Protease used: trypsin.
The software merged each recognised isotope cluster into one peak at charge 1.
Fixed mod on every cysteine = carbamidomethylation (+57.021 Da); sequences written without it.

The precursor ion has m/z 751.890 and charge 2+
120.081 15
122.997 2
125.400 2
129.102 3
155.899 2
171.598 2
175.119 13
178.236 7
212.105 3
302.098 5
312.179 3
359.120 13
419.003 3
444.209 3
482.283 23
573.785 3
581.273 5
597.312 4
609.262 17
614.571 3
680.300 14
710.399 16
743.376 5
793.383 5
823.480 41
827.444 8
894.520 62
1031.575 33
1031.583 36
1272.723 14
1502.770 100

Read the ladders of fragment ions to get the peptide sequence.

The precursor appears at m/z 751.890 with charge 2+; its neutral mass is 1501.765 Da.

y series | from C-terminus | start H2O + H+ (19.018):
y1 175.119: +156.101 = R
y2 312.179: +137.060 = H
y4 482.283: +170.104 = a gap, perhaps A + V, or G + L/I
y5 597.312: +115.029 = D
y6 710.399: +113.087 = L/I
y7 823.480: +113.081 = L/I
y8 894.520: +71.040 = A
y9 1031.575: +137.055 = H
y ion 1272.723: +241.148 = a gap, perhaps L/I + Q
The last y ion falls 230.05 short of MH+, which corresponds to a mass that would fit D + D

b series, read from the N-terminus, beginning at a proton (1.007):
b ion 302.098: +301.091 = a gap, perhaps D + W
b ion 359.120: +57.022 = G
b ion 609.262: +250.142 = a gap, perhaps H + L/I
b ion 680.300: +71.038 = A
b ion 793.383: +113.083 = L/I

Across the two ladders, b 302.098 to the complement of y 1272.723: 71.04 = A
Across the two ladders, b 359.120 to the complement of y 1031.575: 113.08 = L/I

Partial sequence: <230.05>AGLHALLD<170.104>HR. Read L as L or I.

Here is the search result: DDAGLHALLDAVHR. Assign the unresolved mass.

- DD: calculated 230.054, observed 230.05
- AV: calculated 170.106, observed 170.104
The peptide's calculated mass is 1501.764 Da.

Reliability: 0.99
Annotated peaks:
m/z 175.119: y1
m/z 302.098: b3
m/z 312.179: y2
m/z 359.120: b4
m/z 482.283: y4
m/z 597.312: y5
m/z 609.262: b6
m/z 680.300: b7
m/z 710.399: y6
m/z 743.376: parent-NH3++
m/z 793.383: b8
m/z 823.480: y7
m/z 894.520: y8
m/z 1031.575: y9
m/z 1272.723: y12
m/z 1502.770: parent